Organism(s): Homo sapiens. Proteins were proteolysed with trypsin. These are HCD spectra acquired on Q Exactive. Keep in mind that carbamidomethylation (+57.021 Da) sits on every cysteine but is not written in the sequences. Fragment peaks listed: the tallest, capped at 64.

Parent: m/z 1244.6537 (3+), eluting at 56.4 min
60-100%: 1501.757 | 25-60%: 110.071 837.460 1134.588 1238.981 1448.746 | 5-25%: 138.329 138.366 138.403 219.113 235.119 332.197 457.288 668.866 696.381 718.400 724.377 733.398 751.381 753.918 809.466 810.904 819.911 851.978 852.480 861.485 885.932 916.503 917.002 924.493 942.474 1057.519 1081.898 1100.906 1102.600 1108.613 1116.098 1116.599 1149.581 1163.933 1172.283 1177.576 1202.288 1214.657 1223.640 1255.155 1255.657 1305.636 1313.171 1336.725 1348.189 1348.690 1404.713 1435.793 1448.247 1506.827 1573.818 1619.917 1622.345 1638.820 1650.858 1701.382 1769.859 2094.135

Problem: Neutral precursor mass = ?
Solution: Result 3730.939 Da; calc: (m/z − 1.00728) × 3.

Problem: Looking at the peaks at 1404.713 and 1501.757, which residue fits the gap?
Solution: A difference of 97.044 is observed; it matches proline (P), residue mass 97.053.

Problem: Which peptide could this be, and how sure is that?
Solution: AFLTGPHISLADLVAITELMHPVGAGCQVFEGRPK
Probability correct: 99%

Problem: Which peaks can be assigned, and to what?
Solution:
110.071	immonium H
219.113	b2+
235.119	int PH
332.197	b3+
457.288	y4+
668.866	b13++
696.381	a7+
718.400	b14++
724.377	b7+
733.398	y6+
751.381	y14++
753.918	b15++
809.466	a8+
810.904	y15-H2O++
819.911	y15++
837.460	b8+
851.978	b17-H2O++
852.480	b17-H2O++ iso1
916.503	b18-H2O++
917.002	b18-H2O++ iso1
924.493	b9+
1108.613	b11+
1116.098	b21++
1116.599	b21++ iso1
1177.576	y10+
1223.640	b12+
1238.981	prec-NH3+++
1255.155	y23++
1255.657	y23++ iso1
1305.636	y12+
1336.725	b13+
1348.189	y25++
1348.690	y25++ iso1
1404.713	y13+
1435.793	b14+
1448.247	y27++
1448.746	y27++ iso1
1501.757	y14+
1506.827	b15+
1573.818	b30++
1619.917	b16+
1638.820	y15+
1769.859	y16+
2094.135	b20+

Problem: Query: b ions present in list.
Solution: b2, b3, b7, b8, b9, b11, b12, b13, b14, b15, b16, b20, b21 and b30.

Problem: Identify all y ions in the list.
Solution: y4, y6, y10, y12, y13, y14, y15, y16, y23, y25 and y27.

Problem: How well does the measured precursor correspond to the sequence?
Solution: Expected m/z 1244.6515; deviation +1.7 ppm.